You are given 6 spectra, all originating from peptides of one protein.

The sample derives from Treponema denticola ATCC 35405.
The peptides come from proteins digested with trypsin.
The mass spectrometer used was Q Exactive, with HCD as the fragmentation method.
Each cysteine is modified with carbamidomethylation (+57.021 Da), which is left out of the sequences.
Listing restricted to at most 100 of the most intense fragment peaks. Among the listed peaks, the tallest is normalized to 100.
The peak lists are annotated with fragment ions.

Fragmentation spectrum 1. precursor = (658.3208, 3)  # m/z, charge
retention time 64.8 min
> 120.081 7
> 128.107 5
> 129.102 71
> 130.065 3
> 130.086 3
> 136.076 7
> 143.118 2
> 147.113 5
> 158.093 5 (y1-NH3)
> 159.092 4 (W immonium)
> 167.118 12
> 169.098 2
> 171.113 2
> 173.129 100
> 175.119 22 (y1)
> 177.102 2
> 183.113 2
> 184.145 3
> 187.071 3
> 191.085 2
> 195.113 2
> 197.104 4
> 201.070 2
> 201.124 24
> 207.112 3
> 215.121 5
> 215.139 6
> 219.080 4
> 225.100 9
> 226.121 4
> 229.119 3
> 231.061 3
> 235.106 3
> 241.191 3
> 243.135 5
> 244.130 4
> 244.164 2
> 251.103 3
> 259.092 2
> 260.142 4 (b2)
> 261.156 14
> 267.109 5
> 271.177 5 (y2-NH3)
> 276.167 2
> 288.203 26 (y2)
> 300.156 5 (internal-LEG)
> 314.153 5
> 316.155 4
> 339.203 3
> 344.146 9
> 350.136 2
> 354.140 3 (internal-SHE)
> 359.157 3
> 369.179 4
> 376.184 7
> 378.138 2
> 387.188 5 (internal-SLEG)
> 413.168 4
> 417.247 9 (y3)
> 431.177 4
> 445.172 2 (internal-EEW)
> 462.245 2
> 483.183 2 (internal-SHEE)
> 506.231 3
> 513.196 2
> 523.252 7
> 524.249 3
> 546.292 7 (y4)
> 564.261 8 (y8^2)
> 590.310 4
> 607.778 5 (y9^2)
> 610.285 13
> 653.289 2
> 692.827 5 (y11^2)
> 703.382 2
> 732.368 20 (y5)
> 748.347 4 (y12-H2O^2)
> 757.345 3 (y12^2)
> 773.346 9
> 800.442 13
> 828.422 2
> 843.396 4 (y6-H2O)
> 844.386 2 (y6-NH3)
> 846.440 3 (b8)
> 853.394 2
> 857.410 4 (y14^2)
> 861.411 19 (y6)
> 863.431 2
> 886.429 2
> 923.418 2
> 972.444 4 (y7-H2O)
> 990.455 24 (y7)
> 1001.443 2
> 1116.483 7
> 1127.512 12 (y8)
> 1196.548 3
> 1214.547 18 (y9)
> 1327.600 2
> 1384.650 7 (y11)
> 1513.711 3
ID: KMSLEGLSHEEWEELR
ID confidence: confident
Other possibilities: nothing close
Probably mixed in: SIDDLYSFDNK, charge 2, m/z 658.80; its peaks: y1 147.11, b2 201.12, y2 261.16, y3 376.18, b4 431.18, y4 523.25, y5 610.29, y6 773.35, y7 886.43, y9 1116.48

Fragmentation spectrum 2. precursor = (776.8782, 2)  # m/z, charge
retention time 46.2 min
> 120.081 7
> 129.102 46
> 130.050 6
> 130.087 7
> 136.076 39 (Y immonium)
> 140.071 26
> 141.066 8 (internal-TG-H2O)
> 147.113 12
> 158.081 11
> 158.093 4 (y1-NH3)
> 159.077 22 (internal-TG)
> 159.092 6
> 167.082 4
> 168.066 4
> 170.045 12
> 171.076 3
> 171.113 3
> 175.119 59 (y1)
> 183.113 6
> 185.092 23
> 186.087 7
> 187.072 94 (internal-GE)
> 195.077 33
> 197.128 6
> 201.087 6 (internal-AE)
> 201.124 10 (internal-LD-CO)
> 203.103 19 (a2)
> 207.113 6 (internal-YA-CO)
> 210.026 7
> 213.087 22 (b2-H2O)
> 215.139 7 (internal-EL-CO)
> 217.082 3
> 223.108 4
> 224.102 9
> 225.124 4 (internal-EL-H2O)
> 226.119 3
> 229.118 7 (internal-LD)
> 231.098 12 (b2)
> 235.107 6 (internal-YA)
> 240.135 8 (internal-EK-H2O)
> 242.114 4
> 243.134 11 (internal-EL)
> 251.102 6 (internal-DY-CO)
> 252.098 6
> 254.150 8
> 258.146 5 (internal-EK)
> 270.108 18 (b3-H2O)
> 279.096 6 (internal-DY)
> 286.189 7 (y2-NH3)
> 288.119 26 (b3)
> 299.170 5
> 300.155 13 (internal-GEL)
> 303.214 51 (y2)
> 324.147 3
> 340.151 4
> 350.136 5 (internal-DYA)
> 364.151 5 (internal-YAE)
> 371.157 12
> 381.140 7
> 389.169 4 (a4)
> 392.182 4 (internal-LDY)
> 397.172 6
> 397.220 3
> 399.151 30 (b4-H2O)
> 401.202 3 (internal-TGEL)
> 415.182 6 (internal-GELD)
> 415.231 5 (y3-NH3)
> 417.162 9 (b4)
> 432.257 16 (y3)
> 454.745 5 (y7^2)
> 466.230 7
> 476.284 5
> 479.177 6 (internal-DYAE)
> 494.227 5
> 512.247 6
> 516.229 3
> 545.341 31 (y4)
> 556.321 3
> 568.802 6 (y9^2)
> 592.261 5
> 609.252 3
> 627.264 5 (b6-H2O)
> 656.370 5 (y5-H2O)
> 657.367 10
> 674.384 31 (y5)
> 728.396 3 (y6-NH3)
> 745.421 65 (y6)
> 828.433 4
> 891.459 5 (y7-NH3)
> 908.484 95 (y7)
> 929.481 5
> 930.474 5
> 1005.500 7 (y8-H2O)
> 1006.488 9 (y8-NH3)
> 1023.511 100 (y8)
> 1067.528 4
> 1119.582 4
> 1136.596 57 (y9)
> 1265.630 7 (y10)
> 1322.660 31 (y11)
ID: ETGELDYAEIEKR
ID confidence: confident
Other possibilities: nothing close

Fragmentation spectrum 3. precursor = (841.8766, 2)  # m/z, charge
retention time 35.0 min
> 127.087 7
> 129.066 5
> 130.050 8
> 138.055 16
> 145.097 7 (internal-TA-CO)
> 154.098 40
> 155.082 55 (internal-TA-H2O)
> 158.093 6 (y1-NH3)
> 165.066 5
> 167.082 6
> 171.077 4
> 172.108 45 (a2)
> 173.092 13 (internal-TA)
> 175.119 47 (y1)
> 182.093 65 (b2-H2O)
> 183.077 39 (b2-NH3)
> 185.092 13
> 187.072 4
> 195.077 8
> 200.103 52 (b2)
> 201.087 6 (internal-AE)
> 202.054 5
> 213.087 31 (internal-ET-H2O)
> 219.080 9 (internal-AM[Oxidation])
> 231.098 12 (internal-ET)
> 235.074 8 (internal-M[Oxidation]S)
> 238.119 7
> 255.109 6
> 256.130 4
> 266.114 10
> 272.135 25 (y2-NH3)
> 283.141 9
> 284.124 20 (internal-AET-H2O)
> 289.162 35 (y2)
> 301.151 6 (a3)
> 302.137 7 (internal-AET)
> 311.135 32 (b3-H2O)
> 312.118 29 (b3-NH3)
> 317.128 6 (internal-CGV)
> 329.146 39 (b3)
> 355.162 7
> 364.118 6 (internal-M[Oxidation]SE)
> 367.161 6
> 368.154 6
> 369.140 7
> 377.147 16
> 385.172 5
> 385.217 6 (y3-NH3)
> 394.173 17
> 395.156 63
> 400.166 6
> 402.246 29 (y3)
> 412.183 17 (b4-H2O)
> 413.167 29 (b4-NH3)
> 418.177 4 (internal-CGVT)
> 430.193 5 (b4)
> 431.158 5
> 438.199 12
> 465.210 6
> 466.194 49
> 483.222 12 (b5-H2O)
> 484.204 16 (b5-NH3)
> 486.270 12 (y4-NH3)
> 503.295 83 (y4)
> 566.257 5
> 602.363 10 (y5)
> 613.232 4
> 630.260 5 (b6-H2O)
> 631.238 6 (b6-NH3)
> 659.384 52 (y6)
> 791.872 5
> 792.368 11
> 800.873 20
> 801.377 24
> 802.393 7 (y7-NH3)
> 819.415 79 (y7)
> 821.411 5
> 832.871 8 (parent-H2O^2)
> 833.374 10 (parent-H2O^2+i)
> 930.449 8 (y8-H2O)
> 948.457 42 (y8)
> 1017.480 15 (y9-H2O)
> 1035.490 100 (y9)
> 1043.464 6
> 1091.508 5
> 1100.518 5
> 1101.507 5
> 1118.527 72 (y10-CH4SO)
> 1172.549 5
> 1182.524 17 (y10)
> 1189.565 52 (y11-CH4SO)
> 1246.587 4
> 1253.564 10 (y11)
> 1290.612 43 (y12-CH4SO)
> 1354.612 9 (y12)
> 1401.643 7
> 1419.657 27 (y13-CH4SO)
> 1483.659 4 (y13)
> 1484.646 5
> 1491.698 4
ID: QAETAM[Oxidation]SECGVTLNR
ID confidence: confident
Other possibilities: nothing close

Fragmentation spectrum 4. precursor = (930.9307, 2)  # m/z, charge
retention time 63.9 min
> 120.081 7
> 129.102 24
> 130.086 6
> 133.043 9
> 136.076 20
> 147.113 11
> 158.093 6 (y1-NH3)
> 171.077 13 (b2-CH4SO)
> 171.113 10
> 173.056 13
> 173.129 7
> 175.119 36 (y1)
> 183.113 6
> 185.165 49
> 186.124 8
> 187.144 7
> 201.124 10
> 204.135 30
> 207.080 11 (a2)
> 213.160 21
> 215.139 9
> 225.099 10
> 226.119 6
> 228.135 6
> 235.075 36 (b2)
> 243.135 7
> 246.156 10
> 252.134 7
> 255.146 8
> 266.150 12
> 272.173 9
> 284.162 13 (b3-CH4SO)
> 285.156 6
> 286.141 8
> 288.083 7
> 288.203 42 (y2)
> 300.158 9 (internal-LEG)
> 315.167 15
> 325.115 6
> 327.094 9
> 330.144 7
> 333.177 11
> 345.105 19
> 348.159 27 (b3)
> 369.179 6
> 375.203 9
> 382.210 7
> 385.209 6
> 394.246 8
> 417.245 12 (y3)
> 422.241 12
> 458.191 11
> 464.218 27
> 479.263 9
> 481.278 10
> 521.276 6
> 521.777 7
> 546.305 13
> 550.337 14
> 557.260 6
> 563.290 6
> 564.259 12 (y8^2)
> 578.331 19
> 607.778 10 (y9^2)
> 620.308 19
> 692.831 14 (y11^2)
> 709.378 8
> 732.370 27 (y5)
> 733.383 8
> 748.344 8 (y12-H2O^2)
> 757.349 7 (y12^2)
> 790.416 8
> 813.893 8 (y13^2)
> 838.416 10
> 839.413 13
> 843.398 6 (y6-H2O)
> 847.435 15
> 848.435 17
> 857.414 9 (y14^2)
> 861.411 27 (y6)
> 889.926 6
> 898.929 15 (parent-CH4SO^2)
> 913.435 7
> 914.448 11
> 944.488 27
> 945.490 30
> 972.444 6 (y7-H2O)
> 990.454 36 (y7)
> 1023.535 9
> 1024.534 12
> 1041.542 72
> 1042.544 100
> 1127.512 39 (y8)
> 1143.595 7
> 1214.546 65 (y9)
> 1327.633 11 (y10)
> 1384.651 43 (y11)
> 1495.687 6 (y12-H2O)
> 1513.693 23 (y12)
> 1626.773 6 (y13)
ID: M[Oxidation]SLEGLSHEEWEELR
ID confidence: confident
Other possibilities: nothing close

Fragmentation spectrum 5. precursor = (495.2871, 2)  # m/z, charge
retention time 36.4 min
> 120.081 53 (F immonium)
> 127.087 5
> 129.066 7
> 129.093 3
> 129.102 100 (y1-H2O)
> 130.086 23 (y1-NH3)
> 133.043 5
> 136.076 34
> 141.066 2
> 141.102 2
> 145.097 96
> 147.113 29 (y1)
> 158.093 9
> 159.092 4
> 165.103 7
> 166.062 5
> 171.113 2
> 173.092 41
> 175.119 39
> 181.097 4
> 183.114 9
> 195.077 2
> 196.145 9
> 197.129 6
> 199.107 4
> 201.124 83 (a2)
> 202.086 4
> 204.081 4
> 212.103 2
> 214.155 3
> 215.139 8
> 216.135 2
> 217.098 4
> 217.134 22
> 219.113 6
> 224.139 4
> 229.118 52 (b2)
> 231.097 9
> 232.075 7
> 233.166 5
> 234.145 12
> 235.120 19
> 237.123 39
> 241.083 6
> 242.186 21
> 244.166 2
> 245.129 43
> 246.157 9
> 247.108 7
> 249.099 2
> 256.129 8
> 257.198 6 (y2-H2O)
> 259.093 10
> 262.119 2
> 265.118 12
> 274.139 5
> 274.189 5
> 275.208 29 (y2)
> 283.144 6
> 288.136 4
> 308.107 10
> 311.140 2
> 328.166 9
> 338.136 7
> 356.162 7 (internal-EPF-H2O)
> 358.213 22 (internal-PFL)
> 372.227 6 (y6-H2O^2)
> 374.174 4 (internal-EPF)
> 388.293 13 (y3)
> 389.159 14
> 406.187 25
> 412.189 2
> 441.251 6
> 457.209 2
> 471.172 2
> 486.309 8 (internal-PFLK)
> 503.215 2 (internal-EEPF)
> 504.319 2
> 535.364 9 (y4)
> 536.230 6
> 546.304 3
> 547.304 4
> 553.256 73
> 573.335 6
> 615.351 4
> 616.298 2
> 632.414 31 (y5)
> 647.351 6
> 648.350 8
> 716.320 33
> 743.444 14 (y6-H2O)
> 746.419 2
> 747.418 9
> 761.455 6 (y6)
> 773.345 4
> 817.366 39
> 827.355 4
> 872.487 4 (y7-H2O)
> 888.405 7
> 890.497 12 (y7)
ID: VEEPFLKK
ID confidence: confident
Other possibilities: nothing close

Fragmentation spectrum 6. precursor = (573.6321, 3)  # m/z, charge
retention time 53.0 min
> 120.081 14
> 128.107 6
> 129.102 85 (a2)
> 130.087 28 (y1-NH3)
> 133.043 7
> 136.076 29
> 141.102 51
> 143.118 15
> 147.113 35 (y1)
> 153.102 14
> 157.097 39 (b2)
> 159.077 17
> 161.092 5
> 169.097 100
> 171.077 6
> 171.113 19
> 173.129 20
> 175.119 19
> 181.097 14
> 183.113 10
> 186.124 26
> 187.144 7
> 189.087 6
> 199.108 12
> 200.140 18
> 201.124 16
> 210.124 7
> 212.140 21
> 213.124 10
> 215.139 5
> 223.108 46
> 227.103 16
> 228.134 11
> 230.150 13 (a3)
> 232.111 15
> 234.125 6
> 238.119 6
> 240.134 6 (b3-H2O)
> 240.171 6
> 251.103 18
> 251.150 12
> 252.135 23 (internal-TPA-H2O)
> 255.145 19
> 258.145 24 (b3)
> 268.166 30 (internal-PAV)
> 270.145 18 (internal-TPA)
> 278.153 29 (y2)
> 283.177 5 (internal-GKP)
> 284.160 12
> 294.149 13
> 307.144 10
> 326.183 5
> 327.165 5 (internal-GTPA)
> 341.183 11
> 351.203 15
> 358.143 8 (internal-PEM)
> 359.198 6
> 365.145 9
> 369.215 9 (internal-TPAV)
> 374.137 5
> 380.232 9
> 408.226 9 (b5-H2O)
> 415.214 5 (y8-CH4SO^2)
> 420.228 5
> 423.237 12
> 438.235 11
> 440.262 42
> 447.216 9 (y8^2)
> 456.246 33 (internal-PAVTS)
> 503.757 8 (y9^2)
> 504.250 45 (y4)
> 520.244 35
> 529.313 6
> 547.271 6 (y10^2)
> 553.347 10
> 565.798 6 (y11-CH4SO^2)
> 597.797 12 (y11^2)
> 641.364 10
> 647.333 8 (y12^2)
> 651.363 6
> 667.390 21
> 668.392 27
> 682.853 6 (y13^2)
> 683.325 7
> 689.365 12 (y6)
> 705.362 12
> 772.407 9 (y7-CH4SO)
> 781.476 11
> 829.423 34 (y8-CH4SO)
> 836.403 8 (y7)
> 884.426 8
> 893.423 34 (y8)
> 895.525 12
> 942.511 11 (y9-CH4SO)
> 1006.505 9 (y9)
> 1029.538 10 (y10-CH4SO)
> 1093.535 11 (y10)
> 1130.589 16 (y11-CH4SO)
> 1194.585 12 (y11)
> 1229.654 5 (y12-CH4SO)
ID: VGTPAVTSLGM[Oxidation]GKPEMK
ID confidence: fairly confident
Other possibilities: VGTPAVTSLGMGKPEM[Oxidation]K, doubtful
Localization is not certain.

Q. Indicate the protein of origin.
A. Serine hydroxymethyltransferase (glyA, Q73JA7).

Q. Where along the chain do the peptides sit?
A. VEEPFLKK (136-143), KMSLEGLSHEEWEELR (154-169), MSLEGLSHEEWEELR (155-169), ETGELDYAEIEKR (211-223), QAETAMSECGVTLNR (393-407), VGTPAVTSLGMGKPEMK (425-441).

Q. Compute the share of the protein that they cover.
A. Covered residues: 69/506 (14%).